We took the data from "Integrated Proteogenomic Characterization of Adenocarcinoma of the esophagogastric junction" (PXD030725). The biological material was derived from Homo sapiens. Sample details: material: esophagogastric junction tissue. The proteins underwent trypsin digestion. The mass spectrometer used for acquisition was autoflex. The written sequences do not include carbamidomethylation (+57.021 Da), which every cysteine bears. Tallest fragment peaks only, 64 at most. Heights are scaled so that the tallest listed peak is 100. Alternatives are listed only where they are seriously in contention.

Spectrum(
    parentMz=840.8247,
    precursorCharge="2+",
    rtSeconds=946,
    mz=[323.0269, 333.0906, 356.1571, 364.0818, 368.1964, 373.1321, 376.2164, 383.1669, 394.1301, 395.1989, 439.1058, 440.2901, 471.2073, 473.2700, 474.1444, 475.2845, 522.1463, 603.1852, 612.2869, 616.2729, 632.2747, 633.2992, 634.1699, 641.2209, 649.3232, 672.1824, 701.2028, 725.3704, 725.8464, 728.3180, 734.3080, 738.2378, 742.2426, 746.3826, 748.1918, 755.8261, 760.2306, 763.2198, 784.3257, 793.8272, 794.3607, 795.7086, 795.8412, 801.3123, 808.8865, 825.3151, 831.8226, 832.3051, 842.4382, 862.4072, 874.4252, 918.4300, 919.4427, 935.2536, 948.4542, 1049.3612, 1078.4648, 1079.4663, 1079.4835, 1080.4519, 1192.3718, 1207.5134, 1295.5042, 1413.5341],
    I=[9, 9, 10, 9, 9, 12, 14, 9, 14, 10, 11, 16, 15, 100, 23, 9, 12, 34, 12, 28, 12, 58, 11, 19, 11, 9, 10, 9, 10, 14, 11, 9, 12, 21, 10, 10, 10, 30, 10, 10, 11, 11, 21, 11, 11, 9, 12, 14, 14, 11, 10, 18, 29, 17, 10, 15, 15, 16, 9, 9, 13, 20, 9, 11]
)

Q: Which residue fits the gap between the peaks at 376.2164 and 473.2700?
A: Between the peaks lies a gap of 97.0536, matching proline (P), for which the residue mass is 97.0528.

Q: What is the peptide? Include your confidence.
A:
  DDNEECGDICPGTAK [0.99]

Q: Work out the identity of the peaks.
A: internal-NEE at 373.13, y4 at 376.22, y5 at 473.27, b4 at 474.14, b5 at 603.19, y6-NH3 at 616.27, y6 at 633.30, y7 at 746.38, b6 at 763.22, precursor-H2O++ at 831.82, precursor-NH3++ at 832.31, y9 at 918.43, b8 at 935.25, y10 at 1078.46, y10 iso1 at 1079.47, y11 at 1207.51

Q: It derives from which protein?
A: Insulin receptor (INSR, P06213), residues 177 to 191.

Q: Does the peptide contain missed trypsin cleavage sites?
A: No missed sites.